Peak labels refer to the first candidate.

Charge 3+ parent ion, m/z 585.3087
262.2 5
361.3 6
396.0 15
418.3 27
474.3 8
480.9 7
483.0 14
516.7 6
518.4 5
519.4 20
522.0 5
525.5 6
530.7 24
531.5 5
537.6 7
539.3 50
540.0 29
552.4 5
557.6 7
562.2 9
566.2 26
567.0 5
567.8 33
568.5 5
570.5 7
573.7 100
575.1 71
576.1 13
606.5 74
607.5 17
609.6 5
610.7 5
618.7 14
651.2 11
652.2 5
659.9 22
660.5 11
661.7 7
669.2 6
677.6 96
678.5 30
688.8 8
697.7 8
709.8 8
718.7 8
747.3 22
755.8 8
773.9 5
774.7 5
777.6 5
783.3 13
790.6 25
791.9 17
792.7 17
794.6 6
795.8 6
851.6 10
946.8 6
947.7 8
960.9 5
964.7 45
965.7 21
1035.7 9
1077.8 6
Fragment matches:
262.2: y2 +DK
361.3: y3 +V
418.3: y4 +G
519.4: y5 +T
606.5: y6 +S
677.6: y7 +A
790.6: y8 +L
396.0: y8²⁺
480.9: y10²⁺ +GL
537.6: y11²⁺ +L
718.7: y14²⁺ +NTF
791.9: y15²⁺ +F
794.6: b7
851.6: b8 +G
964.7: b9 +L
483.0: b9²⁺
1077.8: b10 +L
539.3: b10²⁺
575.1: b11²⁺ +A
618.7: b12²⁺ +S
669.2: b13²⁺ +T
697.7: b14²⁺ +G
747.3: b15²⁺ +V
783.3: y15-H2O²⁺
777.6: b7-NH3
530.7: b10-H2O²⁺
566.2: b11-H2O²⁺
609.6: b12-H2O²⁺
688.8: b14-H2O²⁺
607.5: y6 M+1
678.5: y7 M+1
965.7: b9 M+1
Proposed sequence: GNFNTFLGLLASTGVDK, probability 0.99
Monoisotopic mass: 1752.9046 Da
Precursor error: -0.2 ppm
Explained intensity: 65%
Bonds covered: 12 of 16
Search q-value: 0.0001
Residues whose order the peaks leave open: G1-N2, N4-F6, D16-K17

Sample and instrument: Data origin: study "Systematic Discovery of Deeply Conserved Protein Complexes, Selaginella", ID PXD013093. Origin (species): Selaginella moellendorffii. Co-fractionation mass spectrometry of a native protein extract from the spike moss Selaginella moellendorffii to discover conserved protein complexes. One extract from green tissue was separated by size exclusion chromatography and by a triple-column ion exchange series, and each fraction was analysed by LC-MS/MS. Peptides were generated by digestion with trypsin. These spectra were measured on Orbitrap Fusion Lumos. Low-resolution MS/MS; allow 0.5 m/z on fragment masses.